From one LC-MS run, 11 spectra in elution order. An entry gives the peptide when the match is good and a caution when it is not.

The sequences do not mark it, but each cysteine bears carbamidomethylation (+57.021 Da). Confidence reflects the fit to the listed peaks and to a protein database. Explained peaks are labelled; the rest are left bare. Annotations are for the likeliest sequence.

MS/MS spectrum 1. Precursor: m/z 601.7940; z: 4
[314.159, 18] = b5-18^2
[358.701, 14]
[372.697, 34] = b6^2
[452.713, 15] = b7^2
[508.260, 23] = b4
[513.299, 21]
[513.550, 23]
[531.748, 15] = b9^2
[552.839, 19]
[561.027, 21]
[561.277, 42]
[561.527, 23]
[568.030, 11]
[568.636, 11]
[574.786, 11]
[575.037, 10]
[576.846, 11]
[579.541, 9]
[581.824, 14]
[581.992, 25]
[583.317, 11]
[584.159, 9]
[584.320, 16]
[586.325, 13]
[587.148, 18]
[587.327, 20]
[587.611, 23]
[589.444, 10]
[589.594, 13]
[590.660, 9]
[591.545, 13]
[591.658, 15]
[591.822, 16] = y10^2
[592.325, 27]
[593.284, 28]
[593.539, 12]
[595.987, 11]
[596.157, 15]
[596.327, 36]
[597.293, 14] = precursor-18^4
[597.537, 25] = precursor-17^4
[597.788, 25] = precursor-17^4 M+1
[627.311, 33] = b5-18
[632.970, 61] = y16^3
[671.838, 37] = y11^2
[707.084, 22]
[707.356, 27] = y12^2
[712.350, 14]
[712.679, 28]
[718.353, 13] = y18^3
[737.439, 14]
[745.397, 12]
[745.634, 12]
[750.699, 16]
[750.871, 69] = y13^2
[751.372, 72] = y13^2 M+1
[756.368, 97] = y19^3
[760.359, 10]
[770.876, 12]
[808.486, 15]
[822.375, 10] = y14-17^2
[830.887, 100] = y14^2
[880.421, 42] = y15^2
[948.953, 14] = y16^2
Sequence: HNQKHVCSACGYPAARKRTY
Confidence: 0.90
Competing matches: n/a
Monoisotopic mass: 2403.1437 Da; Bonds covered: 9 of 19; Protein's organism: Chlamydomonas reinhardtii; Precursor neutral mass: 2403.147 Da

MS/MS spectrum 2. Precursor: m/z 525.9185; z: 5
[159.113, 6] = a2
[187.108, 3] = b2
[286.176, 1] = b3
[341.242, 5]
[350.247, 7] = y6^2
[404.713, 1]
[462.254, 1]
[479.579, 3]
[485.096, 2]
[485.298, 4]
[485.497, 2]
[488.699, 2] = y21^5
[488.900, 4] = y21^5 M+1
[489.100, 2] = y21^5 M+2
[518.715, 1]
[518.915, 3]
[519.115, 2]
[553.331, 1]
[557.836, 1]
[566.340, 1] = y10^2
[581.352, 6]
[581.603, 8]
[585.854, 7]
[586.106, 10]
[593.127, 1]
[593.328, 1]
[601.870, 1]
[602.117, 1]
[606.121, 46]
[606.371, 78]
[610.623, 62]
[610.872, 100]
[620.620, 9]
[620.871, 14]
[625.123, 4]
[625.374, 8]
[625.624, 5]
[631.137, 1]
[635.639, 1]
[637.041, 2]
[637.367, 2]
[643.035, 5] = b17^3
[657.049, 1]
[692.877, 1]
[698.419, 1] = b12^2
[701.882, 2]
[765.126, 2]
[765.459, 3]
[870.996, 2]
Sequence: SVVIQKEKNQIKVTTTEPKKAKK
Confidence: 0.60
Competing matches: anything else, probability 0.40
Precursor neutral mass: 2624.556 Da

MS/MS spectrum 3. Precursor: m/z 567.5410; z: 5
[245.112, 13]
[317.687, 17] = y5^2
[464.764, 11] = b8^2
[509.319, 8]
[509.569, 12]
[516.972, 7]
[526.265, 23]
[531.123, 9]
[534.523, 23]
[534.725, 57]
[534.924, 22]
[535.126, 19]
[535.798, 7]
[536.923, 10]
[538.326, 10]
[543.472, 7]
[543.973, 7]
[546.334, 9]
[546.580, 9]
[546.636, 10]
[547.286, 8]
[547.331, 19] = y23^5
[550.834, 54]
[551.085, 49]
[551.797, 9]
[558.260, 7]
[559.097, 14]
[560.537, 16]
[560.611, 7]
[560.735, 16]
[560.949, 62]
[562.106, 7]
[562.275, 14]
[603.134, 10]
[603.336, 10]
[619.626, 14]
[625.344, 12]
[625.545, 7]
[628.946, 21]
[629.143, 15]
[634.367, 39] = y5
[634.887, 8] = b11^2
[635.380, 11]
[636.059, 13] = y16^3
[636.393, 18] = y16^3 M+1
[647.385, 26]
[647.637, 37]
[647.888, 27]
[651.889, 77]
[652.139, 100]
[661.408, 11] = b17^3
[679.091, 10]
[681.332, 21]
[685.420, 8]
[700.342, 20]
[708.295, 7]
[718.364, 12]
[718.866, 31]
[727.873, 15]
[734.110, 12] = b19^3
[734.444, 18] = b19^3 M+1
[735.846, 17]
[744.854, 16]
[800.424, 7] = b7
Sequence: TKEQANKKLVKTVKKEKAFPSRKF
Confidence: 0.90
Competing matches: n/a
Monoisotopic mass: 2832.6702 Da; Bonds covered: 6 of 23; Protein's organism: Chlamydomonas reinhardtii; Precursor neutral mass: 2832.669 Da

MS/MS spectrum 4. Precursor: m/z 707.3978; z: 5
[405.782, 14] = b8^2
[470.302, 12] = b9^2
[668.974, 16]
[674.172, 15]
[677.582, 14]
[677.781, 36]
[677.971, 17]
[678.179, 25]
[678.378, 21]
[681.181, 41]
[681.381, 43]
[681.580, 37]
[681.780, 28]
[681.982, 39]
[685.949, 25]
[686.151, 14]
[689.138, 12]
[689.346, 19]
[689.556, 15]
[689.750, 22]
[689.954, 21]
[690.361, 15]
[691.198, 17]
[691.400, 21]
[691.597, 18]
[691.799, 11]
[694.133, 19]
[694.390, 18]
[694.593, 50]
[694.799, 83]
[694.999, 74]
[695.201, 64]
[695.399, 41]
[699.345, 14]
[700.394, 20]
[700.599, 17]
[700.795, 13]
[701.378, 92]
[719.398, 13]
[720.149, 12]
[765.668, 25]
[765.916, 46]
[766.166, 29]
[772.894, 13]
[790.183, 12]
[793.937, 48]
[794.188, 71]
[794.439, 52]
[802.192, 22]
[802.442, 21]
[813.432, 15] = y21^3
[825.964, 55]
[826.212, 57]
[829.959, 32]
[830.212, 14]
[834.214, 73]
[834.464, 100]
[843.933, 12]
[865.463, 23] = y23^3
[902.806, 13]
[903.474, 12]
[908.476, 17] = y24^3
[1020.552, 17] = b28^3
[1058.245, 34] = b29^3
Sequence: AKKGKVVVEGVNQGQKHLKPKM(+15.99)ENETGQIKTL
Confidence: 0.60
Competing matches: anything else, probability 0.40
Precursor neutral mass: 3531.953 Da

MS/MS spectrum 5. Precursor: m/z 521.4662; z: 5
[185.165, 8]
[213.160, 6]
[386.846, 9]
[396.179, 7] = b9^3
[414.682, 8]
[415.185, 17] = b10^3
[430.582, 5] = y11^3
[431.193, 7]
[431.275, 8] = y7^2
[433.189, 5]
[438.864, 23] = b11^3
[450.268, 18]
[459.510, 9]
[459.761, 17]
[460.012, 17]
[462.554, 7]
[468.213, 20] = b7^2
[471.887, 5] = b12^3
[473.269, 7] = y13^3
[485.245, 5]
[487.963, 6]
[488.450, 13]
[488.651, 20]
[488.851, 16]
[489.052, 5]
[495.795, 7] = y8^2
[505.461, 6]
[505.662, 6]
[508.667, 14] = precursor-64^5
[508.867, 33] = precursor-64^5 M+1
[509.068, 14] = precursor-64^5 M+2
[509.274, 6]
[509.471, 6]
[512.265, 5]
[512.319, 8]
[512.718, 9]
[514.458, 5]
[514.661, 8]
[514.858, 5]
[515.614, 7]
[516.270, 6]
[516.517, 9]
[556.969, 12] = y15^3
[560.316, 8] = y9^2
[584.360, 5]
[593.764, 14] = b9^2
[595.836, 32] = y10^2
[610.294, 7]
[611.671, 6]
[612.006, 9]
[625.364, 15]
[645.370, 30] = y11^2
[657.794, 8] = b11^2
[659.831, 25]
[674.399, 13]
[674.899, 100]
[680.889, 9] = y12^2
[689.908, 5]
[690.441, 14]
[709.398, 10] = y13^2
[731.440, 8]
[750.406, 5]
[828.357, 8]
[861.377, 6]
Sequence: M(+15.99)SIRCRDNHGAVAEEALRRAKF
Confidence: 0.90
Competing matches: n/a
Monoisotopic mass: 2602.2969 Da; Bonds covered: 8 of 21; Protein's organism: Chlamydomonas reinhardtii; Precursor neutral mass: 2602.295 Da

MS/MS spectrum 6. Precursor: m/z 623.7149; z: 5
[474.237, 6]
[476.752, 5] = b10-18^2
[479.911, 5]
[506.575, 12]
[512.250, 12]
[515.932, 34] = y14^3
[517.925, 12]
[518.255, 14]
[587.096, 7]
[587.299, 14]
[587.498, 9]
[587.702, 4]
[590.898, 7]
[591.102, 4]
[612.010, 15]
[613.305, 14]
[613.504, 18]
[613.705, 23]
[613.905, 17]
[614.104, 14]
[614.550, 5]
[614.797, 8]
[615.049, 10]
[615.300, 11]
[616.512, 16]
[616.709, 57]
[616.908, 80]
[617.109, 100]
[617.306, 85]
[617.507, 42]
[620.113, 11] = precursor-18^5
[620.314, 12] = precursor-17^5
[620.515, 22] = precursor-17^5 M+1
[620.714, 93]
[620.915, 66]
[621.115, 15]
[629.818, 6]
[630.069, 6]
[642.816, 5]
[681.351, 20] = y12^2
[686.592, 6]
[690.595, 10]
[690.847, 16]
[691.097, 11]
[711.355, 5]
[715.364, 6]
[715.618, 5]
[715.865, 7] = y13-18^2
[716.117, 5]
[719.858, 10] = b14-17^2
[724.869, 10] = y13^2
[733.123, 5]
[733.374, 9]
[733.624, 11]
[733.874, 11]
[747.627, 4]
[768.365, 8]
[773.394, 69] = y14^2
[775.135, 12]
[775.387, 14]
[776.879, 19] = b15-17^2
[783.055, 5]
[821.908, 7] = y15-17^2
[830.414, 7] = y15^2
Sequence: QGAVGRTTQAKNENNPSGQGRWPVKSAEF
Confidence: 0.60
Competing matches: anything else, probability 0.40
Precursor neutral mass: 3113.538 Da

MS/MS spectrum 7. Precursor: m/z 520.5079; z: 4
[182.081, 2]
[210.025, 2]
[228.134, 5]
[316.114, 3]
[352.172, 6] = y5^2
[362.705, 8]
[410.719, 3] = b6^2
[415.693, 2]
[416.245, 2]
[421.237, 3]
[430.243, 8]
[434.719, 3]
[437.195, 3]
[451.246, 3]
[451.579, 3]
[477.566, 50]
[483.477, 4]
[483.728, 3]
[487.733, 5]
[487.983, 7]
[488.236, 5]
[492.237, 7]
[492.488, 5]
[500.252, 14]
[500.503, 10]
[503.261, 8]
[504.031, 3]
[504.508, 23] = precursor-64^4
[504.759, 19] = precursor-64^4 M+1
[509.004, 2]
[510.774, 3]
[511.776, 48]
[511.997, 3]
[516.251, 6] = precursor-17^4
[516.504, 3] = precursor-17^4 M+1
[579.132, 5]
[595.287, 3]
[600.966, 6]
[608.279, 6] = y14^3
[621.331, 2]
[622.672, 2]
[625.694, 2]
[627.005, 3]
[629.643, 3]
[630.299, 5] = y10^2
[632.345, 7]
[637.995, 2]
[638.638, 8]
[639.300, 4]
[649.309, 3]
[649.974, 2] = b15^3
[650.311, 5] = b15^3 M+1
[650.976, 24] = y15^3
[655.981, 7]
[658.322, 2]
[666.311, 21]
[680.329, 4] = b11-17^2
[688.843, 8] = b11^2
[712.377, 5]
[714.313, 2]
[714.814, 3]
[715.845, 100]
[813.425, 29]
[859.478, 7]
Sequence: KKERYDEIANEM(+15.99)RHML
Confidence: 0.50
Competing matches: KKERYDEIANEMRHM(+15.99)L, probability 0.40
Precursor neutral mass: 2078.002 Da

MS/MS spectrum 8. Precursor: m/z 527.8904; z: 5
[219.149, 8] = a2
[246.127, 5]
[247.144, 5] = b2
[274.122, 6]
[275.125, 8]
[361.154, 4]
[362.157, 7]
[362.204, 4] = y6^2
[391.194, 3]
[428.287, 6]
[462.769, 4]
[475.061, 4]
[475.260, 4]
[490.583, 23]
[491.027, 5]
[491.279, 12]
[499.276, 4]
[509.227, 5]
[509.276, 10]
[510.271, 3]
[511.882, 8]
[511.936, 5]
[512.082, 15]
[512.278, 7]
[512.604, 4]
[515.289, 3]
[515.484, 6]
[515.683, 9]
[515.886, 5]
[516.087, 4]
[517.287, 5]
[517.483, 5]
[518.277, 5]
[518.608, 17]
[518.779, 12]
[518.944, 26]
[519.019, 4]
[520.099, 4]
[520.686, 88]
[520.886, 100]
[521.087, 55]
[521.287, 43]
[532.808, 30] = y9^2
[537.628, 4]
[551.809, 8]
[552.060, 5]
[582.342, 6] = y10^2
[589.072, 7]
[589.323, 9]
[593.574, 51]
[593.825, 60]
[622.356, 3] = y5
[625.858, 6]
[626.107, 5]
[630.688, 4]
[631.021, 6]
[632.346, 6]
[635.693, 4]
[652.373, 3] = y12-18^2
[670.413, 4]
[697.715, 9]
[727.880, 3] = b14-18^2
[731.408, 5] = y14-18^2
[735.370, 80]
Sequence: VFPKYDHVAVGTGTVVNKTAIKQY
Confidence: 0.60
Competing matches: anything else, probability 0.40
Precursor neutral mass: 2634.416 Da

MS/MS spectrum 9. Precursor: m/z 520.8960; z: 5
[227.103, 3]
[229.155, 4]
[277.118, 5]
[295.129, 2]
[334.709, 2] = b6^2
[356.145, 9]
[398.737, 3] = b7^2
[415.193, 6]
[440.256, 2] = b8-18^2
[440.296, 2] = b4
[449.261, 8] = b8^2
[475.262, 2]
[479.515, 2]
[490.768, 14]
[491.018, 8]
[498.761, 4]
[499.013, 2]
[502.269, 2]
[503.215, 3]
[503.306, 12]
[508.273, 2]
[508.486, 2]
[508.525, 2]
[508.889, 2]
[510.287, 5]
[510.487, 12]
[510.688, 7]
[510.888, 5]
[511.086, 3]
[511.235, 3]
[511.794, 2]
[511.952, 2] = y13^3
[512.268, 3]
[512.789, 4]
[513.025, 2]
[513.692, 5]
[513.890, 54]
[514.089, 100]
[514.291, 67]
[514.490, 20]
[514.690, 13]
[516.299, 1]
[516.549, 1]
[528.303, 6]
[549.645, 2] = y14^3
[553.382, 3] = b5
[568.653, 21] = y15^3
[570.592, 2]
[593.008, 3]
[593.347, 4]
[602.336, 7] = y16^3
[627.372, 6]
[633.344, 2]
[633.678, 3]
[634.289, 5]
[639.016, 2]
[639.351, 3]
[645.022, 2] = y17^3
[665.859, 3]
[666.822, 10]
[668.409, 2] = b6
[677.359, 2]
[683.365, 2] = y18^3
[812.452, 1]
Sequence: IRVAIDQTGIATTDRLKPERAIY
Confidence: 0.90
Competing matches: n/a
Monoisotopic mass: 2599.4446 Da; Bonds covered: 7 of 22; Protein's organism: Chlamydomonas reinhardtii; Precursor neutral mass: 2599.444 Da

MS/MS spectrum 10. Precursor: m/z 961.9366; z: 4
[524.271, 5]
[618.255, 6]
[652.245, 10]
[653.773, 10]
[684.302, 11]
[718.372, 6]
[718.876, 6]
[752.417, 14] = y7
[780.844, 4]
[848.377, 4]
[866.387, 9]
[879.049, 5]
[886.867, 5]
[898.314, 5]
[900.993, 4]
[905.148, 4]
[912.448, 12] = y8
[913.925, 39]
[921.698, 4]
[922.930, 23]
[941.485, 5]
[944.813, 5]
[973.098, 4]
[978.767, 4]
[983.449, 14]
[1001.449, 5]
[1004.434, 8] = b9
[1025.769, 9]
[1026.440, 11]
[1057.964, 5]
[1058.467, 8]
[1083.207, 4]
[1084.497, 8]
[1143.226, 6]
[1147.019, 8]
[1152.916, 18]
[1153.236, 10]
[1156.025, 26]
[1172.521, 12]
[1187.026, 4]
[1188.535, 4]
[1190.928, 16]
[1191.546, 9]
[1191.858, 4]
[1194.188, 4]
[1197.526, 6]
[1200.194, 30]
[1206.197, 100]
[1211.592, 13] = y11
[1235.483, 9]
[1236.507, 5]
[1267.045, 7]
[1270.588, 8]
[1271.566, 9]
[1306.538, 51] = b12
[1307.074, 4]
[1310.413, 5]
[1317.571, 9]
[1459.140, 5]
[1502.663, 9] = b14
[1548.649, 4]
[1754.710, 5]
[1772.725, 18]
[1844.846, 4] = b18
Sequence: QAQDLM(+15.99)DSVCAAPVGATLPECAACTPTTCPDPLTPL
Confidence: 0.60
Competing matches: anything else, probability 0.40
Precursor neutral mass: 3843.717 Da

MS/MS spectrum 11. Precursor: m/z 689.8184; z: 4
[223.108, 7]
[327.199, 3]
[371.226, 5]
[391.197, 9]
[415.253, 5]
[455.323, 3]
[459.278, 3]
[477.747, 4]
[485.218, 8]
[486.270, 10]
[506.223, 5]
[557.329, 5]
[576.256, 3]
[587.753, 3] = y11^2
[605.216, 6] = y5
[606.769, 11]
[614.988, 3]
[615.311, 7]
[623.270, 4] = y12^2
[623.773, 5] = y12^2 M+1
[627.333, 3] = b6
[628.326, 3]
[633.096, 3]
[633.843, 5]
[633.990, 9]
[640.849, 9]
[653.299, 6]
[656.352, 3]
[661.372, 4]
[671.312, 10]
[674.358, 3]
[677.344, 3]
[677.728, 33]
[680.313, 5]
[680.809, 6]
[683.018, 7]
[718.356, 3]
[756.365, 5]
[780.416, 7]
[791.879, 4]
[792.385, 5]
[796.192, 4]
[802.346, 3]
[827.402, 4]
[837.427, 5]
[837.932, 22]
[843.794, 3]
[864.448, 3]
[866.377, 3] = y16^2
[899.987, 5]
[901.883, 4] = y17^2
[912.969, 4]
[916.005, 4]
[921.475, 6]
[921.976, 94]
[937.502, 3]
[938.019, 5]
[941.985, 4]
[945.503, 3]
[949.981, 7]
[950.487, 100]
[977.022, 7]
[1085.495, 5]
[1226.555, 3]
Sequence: LLDDAVQQAAEEDLAANIAEAGNM(+15.99)HM
Confidence: 0.45
Competing matches: LLDDAVQQAAEEDLAANIAEAGNMHM(+15.99), probability 0.15; anything else, probability 0.40
Precursor neutral mass: 2755.244 Da

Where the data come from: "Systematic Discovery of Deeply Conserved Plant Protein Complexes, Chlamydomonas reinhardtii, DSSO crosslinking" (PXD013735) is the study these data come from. The biological material was derived from Chlamydomonas reinhardtii. Co-fractionation and crosslinking mass spectrometry to discover conserved protein complexes in Chlamydomonas reinhardtii. A native cell extract was separated by size exclusion chromatography. Each fraction was crosslinked with DSSO and digested with trypsin or chymotrypsin, and each digest was run twice. Experimental condition: run type: fraction series; strain: UTEX 90; material: whole-cell native extract; treatment: DSSO crosslinking (0.5 mM, 1 hour); extract: size exclusion chromatography fraction of native extract; fraction: SEC fraction 15. Enzymatic digestion was performed using chymotrypsin. Measured on Orbitrap Fusion Lumos (CID).